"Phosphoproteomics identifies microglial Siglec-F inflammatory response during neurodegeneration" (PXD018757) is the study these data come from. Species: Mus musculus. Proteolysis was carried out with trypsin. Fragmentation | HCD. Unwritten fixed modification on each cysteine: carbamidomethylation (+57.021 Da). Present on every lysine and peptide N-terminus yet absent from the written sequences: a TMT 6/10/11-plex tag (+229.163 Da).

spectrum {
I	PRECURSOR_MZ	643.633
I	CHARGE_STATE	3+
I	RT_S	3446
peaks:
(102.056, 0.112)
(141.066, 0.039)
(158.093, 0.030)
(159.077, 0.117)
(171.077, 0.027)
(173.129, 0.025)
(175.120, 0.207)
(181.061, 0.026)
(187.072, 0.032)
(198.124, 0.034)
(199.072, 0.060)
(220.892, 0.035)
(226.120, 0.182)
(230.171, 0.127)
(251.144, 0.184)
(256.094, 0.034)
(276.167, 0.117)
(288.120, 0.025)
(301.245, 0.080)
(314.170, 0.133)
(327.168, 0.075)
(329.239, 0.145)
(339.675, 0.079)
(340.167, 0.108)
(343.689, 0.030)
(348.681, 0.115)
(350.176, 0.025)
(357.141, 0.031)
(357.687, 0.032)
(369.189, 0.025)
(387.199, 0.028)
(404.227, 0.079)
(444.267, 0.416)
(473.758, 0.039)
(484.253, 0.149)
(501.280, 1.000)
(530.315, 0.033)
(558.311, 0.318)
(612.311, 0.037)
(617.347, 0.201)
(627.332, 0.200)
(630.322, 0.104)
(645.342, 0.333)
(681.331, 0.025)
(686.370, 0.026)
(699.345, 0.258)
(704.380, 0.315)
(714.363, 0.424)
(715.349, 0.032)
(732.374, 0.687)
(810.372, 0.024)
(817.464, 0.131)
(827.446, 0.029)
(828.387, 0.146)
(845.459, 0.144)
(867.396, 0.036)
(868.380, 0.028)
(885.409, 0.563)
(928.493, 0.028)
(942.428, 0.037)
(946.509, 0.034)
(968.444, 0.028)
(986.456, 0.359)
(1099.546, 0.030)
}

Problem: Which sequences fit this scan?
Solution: {"VDNSSLTGES[Phospho]EPQTR": "99%"}

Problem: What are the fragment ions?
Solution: y4 = 501.280; b5 = 732.374; y8-H3PO4 = 885.409; b5-H2O = 714.363; b2 = 444.267; y9-H3PO4 = 986.456; b4 = 645.342; b3 = 558.311; a5 = 704.380; y6-H3PO4 = 699.345; y1 = 175.120; a4 = 617.347; b4-H2O = 627.332; y4(2+) = 251.144; int PQ = 226.120; y4-NH3 = 484.253; y7-H3PO4 = 828.387; b1 = 329.239; b6 = 845.459; a6 = 817.464; whole tag = 230.171; y2 = 276.167; int TG = 159.077; imm. E = 102.056; y5 = 630.322; a1 = 301.245; y3 = 404.227; int PQT = 327.168; int TG-H2O = 141.066; y5-H2O = 612.311; int PQ-CO = 198.124; b7 = 946.509; a3 = 530.315; int GE = 187.072; b5-NH3 = 715.349; y10-H3PO4 = 1099.546; y1-NH3 = 158.093; b6-H2O = 827.446; y3-NH3 = 387.199; b7-H2O = 928.493; y6-H3PO4(2+) = 350.176; int TGE = 288.120

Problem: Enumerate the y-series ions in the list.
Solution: y1, y2, y3, y4 and y5.

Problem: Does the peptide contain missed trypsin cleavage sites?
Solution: Zero.

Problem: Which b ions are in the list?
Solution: b1, b2, b3, b4, b5, b6 and b7.